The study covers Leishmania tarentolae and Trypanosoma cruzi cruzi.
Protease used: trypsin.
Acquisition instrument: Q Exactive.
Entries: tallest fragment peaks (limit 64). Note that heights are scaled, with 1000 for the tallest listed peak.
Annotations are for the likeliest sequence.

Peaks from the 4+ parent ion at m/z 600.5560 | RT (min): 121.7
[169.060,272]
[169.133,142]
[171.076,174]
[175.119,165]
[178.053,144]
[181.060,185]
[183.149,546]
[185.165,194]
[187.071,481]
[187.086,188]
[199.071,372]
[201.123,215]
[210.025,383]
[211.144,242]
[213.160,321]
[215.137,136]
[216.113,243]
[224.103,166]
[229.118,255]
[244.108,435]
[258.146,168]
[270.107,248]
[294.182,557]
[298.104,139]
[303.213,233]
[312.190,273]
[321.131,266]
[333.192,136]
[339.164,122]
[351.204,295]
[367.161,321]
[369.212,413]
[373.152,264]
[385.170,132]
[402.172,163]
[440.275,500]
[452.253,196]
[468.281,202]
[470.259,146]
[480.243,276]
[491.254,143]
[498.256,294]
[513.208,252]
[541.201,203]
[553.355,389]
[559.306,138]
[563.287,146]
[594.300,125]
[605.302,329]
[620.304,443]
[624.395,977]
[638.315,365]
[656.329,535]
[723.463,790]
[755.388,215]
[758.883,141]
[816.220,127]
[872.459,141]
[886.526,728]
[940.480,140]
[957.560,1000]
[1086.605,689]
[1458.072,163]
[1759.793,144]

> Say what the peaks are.
y2+ (303.213), y3+ (440.275), y4+ (553.355), y5+ (624.395), y6+ (723.463), y7+ (886.526), y8+ (957.560), y9+ (1086.605), y15++ (872.459), b4+ (385.170), b5+ (498.256), b7+ (656.329), b8+ (755.388), b2-H2O+ (199.071), b3-H2O+ (270.107), b4-H2O+ (367.161), b5-H2O+ (480.243), b7-H2O+ (638.315), a5+ (470.259), EG-H2O internal (169.060), PL-CO internal (183.149), EG internal (187.071), VE-CO internal (201.123), PL internal (211.144), LT internal (215.137), GW-CO internal (216.113), VE internal (229.118), GW internal (244.108), TGV internal (258.146), PLT-H2O internal (294.182), PLT internal (312.190), SAPL internal (369.212), EGW internal (373.152), PLTGV internal (468.281)

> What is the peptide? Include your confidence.
ESAPLTGVEGEGWEAYVALHRK [very high, 99%]

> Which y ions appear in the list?
y2, y3, y4, y5, y6, y7, y8, y9 and y15.

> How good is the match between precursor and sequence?
Expected m/z 600.5552; deviation +1.3 ppm.

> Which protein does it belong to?
Uncharacterized protein (LtaPh_3315600, A0A640KQV2, Leishmania tarentolae), residues 206 to 227.